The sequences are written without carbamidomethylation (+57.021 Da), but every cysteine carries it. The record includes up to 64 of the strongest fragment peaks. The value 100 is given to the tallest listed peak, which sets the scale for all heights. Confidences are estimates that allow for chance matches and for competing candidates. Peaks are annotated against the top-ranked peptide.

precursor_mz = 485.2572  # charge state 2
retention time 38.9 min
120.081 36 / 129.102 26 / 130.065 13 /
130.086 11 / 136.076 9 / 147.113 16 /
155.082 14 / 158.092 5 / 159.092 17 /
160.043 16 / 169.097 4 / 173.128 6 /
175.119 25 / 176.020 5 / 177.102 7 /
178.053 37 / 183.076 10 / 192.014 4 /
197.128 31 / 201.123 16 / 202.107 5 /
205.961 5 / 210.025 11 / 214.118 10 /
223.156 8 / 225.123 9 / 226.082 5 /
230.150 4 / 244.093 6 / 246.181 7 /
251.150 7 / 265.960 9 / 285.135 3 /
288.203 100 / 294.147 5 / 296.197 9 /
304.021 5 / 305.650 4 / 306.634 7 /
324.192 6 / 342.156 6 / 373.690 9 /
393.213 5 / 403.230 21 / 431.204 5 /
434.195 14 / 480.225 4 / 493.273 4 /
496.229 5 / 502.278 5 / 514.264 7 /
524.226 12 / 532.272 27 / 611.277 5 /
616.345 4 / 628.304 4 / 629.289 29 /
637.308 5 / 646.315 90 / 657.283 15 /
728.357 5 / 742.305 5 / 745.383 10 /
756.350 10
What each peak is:
158.092 y1-NH3
175.119 y1
197.128 a2
214.118 VN internal
225.123 b2
226.082 NE-H2O internal
244.093 NE internal
288.203 y2
296.197 a3
324.192 b3
403.230 y3
514.264 y4-H2O
532.272 y4
628.304 y5-H2O
629.289 y5-NH3
646.315 y5
728.357 y6-NH3
745.383 y6
Peptide call: [-17.0265]-QLVNEDLR [strong]
Molecular formula: C41H68N12O15 | Bond coverage: 6 of 7 | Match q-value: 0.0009

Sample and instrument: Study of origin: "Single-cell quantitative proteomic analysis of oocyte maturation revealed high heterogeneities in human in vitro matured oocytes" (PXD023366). The specimen is from Homo sapiens. Single-cell label-free proteomics compared human oocytes at the germinal vesicle (immature) stage with metaphase II oocytes matured in vitro or in vivo, to describe protein changes during maturation and heterogeneity of in vitro matured oocytes. Several oocytes were often taken from the same donor. Sample conditions: material: oocyte (single cell); time: germinal vesicle stage; treatment: none (immature). Digestion enzyme: trypsin. The instrument in this experiment was Q Exactive HF; ions were fragmented by HCD.